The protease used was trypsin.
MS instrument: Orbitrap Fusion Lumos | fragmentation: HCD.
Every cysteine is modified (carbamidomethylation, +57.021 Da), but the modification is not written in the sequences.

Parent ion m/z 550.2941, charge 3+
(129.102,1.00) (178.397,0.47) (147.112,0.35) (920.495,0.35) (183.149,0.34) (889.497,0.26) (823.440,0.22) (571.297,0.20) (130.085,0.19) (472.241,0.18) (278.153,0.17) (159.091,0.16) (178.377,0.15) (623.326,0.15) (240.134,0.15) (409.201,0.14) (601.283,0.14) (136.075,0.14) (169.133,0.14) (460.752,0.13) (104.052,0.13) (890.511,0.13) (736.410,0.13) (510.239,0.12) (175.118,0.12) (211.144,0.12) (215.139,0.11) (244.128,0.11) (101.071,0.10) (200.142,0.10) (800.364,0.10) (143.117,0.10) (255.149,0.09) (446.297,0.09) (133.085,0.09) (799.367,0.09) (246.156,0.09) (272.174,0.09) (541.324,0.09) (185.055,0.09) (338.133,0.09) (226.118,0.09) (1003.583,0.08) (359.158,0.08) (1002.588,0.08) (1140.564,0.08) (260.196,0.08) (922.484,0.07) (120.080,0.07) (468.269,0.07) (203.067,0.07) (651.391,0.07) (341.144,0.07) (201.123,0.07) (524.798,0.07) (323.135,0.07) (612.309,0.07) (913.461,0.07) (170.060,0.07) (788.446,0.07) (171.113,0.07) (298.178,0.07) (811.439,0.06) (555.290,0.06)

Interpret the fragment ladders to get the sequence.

The precursor ion at m/z 550.2941 carries charge 3+, so its neutral mass is 1647.860 Da.

The y ladder begins at 19.018 (water plus a proton) and is read from the C-terminus:
y1 147.112: +128.094 = K
y2 278.153: +131.041 = M
y4 510.239: +232.086 = a gap (could be M + T, in either order)
y5 623.326: +113.087 = L/I
y6 736.410: +113.084 = L/I
y7 823.440: +87.030 = S
y8 920.495: +97.055 = P
Last y ion to whole peptide (MH+): 728.37 = an unresolved gap

b series (read from the N-terminus; start 1.007, a proton):
b ion 359.158: +358.151 = an unresolved gap
b ion 472.241: +113.083 = L/I
b ion 601.283: +129.042 = E
b ion 913.461: +312.178 = an unresolved gap

The complement of y 920.495 lies 128.10 from b 601.283: K

Putting the steps together: {358.151}LEKPSLL{232.086}MK. This is not a full sequence. Mass does not tell L from I, so L stands for either.

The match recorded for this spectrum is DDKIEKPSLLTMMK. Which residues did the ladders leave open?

- DDK: calculated 358.149, observed 358.151
- TM: calculated 232.088, observed 232.086
Peptide mass: 1647.858 Da (calculated).

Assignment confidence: 98%
Peak labels: 104.052 = M immonium; 129.102 = y1-H2O; 130.085 = y1-NH3; 147.112 = y1; 203.067 = a2; 278.153 = y2; 298.178 = internal PSL; 341.144 = b3-H2O; 359.158 = b3; 460.752 = y8²⁺; 472.241 = b4; 510.239 = y4; 524.798 = y9²⁺; 601.283 = b5; 623.326 = y5; 736.410 = y6; 823.440 = y7; 913.461 = b8; 920.495 = y8